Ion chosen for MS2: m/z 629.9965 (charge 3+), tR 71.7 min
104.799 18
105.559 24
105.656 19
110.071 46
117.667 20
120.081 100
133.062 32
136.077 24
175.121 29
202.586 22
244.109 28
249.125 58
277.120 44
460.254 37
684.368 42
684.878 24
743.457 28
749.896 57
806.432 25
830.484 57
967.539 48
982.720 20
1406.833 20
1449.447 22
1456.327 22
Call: EFIMSEALHSIGIPSTR
Estimated probability: 90%
Modified residues: none
Mass error: +6.2 ppm
Explained intensity: 66%
Bond coverage: 8 of 16
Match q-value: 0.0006
Protein: Protein adenylyltransferase SelO, mitochondrial (FMP40, Q08968)
Protein positions: 179-195
Neutral mass: 1886.968 Da
Stretches of unproven order: E1-F2, S5-L8, I11-I13, P14-T16
Peak assignments:
  175.121 y1
  460.254 y4
  743.457 y7
  830.484 y8
  967.539 y9
  684.368 y13²⁺
  749.896 y14²⁺
  806.432 y15²⁺
  277.120 b2
  249.125 a2
  110.071 H immonium
  120.081 F immonium

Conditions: The analysed material came from Saccharomyces cerevisiae. Sample details: material: mitochondria; genotype: wild type; method: Orbitrap Exploris 480, DDA positive mode. Cleaved with trypsin. How were the ions fragmented? By HCD.